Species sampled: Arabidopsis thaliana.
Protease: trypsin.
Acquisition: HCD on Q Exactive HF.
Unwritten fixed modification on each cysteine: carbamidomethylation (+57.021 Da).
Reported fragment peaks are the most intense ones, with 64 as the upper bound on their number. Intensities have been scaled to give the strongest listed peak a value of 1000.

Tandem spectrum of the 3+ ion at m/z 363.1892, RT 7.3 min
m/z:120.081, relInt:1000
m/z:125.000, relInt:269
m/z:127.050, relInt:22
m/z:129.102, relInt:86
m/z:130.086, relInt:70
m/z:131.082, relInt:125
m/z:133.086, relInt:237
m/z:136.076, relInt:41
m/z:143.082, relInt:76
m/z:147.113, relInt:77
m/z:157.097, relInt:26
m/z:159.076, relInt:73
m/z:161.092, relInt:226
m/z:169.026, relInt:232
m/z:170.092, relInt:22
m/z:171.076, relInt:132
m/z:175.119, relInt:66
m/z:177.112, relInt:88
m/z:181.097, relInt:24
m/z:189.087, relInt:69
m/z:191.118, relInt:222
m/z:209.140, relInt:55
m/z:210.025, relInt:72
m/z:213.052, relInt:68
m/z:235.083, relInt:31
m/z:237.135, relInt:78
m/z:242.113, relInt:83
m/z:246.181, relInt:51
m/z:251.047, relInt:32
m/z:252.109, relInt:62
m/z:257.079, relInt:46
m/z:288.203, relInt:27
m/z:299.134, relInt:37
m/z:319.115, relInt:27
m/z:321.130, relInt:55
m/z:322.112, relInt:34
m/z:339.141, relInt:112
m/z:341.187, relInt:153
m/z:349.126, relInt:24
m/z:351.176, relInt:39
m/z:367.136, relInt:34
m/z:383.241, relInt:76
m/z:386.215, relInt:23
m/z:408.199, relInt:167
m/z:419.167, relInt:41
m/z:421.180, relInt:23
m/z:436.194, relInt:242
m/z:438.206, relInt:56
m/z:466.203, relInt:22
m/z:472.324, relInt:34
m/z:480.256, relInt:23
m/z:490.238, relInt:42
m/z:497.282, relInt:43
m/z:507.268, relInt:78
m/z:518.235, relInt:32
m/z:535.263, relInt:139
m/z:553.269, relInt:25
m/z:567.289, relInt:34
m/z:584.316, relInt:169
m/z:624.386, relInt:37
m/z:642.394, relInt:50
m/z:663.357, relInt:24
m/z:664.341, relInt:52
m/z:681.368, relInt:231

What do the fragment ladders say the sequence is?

The precursor is at m/z 363.1892, its charge is 3+, and its neutral mass is 1086.546 Da.

y ions in order from the C-terminus, measured from water plus a proton (19.018):
y1 147.113: +128.095 = K
y2 246.181: +99.068 = V
y3 383.241: +137.060 = H
y4 497.282: +114.041 = N
y5 584.316: +87.034 = S
y6 681.368: +97.052 = P
Last y -> MH+ (whole peptide): 406.19 = a stretch of undetermined residues

So far the sequence reads [406.19 Da]PSNHVK, with masses in place of the unread parts.

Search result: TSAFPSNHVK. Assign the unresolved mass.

406.19: TSAF, 406.185 by calculation
The peptide's calculated mass is 1086.546 Da.

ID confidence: firm, 99%
Interpreted peaks: 120.081 F immonium; 436.194 int. PSNH; 681.368 y6+; 161.092 a2+; 584.316 y5+; 341.187 y6++; 535.263 int. PSNHV; 171.076 b2-H2O+; 131.082 int. SA-CO; 339.141 int. SNH; 129.102 y1-H2O+; 242.113 b3-H2O+; 237.135 int. HV; 147.113 y1+; 383.241 y3+; 159.076 int. SA; 130.086 y1-NH3+; 189.087 b2+; 252.109 int. NH; 438.206 int. SNHV; 209.140 int. HV-CO; 321.130 int. SNH-H2O; 664.341 y6-NH3+; 246.181 y2+; 497.282 y4+; 351.176 int. NHV; 299.134 int. PSN; 567.289 y5-NH3+; 663.357 y6-H2O+; 480.256 y4-NH3+